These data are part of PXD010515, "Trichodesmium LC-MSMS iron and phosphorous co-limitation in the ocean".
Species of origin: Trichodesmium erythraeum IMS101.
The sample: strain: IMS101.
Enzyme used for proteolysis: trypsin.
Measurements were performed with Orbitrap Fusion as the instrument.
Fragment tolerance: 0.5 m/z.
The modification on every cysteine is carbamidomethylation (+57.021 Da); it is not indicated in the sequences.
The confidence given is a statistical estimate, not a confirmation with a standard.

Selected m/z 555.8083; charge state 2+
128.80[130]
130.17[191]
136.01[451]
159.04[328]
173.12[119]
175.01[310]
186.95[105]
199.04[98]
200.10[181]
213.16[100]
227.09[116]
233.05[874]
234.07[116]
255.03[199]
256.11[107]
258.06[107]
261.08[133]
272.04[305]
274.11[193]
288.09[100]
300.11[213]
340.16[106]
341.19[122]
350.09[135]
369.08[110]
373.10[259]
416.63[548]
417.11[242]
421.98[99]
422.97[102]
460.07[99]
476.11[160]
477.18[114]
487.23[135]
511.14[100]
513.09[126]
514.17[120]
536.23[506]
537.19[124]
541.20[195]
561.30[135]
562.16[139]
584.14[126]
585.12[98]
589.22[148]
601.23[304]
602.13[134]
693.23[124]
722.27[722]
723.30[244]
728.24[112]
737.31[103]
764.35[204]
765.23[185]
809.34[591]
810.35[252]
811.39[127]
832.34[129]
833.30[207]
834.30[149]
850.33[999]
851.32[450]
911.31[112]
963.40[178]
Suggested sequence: FIQWYVVR (0.99)
Mods: none; Elemental formula: C56H79N13O11; Theoretical neutral mass: 1109.6022 Da; Intensity explained: 43%; Bond coverage: 7 of 7; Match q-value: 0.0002; From protein: Chlororespiratory reduction protein 7 (Tery_3543, Q10YP4); Location: 75-82; Precursor neutral mass: 1109.602 Da; Residues the ladder does not order: none
Labelled peaks: y1 175.01, y2 274.11, y3 373.10, y4 536.23, y5 722.27, y6 850.33, y7 963.40, b2 261.08, y6-NH3 833.30, a2 233.05, Imm-Y 136.01, Imm-W 159.04, y4 iso1 537.19, y5 iso1 723.30, y6 iso1 851.32